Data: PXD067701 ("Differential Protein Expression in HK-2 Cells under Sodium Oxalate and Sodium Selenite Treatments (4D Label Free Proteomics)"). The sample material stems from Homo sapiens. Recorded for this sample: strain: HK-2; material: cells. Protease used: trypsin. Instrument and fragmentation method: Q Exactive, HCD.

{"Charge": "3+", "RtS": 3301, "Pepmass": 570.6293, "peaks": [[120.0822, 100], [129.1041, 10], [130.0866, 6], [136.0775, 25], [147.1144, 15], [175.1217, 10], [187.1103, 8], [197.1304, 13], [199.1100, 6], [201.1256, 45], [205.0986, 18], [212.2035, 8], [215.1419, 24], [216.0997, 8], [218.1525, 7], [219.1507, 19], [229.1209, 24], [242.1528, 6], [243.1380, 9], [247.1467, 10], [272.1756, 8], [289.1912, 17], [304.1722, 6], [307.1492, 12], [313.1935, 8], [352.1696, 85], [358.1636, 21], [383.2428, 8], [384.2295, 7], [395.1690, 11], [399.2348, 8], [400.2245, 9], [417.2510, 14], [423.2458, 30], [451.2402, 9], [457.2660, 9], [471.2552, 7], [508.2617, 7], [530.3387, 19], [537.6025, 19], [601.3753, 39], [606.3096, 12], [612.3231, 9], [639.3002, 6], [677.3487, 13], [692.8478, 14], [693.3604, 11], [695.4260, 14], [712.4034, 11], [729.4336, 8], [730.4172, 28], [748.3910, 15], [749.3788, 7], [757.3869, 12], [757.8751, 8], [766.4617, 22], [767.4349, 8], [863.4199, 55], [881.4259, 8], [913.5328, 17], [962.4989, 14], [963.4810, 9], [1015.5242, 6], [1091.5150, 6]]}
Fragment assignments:
| m/z | ion |
|---|---|
| 175.1217 | y1+ +R |
| 729.4336 | y6+ |
| 692.8478 | y13++ |
| 197.1304 | b2+ +VP |
| 712.4034 | y6-NH3+ |
Potential peptides:
1. VPEGSASDTHEQAILR: 0.45
Measured neutral mass: 1708.866 Da